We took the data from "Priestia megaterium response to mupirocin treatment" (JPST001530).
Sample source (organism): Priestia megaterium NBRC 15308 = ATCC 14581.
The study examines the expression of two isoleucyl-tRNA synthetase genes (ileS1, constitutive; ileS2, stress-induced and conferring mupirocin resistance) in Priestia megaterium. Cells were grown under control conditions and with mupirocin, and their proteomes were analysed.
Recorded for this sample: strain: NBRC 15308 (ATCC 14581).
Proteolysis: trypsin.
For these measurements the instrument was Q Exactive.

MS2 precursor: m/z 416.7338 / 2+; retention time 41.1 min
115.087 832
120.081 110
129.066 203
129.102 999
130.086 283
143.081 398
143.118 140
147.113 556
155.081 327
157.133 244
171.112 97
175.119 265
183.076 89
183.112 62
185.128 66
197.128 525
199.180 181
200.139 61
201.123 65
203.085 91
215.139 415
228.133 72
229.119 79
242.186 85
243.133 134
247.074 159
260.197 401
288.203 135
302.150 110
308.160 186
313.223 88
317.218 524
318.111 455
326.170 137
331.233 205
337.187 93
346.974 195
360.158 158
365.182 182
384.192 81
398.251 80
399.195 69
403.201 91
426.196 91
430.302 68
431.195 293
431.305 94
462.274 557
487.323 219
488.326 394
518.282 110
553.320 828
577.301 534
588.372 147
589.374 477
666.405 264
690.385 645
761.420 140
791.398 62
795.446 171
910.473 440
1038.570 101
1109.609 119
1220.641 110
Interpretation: AALDMALK (confidence 99%)
Chemical formula: C36H65N9O11S; Calculated mass: 831.4524 Da; Share of listed intensity explained: 43%; Cleavages seen: 7 of 7; Taxon: Priestia megaterium; Precursor neutral mass: 831.453 Da; Residues whose order the peaks leave open: none
Fragment ions:
m/z 115.087: a2
m/z 129.102: y1-H2O
m/z 130.086: y1-NH3
m/z 143.081: b2
m/z 147.113: y1
m/z 242.186: y2-H2O
m/z 260.197: y2
m/z 313.223: y3-H2O
m/z 318.111: internal-DMA
m/z 331.233: y3
m/z 360.158: internal-LDM
m/z 431.195: internal-ALDM
m/z 462.274: y4
m/z 577.301: y5
m/z 690.385: y6
m/z 761.420: y7
Looks chimeric with: EALLEAKDEIHQLR (4+), giving y1 175.119, y2 288.203, y4 553.320, y5 666.405, y6 795.446, y7 910.473, y8 1038.570, y9 1109.609